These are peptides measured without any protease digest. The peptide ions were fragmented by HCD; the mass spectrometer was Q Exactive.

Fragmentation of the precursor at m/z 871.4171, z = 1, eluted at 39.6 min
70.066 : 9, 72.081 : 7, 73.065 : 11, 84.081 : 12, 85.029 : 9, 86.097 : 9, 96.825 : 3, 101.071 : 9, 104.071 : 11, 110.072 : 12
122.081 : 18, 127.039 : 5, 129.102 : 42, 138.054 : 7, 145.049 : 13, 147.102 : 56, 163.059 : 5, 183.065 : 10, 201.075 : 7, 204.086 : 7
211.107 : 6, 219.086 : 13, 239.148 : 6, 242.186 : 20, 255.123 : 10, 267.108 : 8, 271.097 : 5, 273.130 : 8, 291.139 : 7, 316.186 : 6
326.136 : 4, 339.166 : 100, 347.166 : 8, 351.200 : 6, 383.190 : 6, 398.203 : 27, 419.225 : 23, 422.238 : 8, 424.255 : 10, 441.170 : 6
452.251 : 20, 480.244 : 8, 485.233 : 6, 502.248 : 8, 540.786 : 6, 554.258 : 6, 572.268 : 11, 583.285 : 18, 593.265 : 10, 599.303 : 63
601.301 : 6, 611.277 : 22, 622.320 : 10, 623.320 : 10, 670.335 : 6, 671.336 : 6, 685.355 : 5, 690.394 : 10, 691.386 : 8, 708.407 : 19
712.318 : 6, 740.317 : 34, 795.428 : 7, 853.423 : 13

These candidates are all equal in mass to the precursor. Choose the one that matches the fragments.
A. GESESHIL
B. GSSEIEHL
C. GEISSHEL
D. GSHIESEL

C fits best. Ion matches (b and y): 2 for A, 2 for B, 6 for C and 2 for D.

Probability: 98%
Labelled peaks: 86.097 [immonium L/I]; 110.072 [immonium H]; 398.203 [y3]; 485.233 [y4]; 554.258 [y5-H2O]; 572.268 [y5]; 583.285 [a6]; 593.265 [b6-H2O]; 611.277 [b6]; 685.355 [y6]; 740.317 [b7]
Another precursor seems to contribute: AEAPPGVET [z=1] - 502.248 [y5]; 599.303 [y6]; 622.320 [b7]; 670.335 [y7]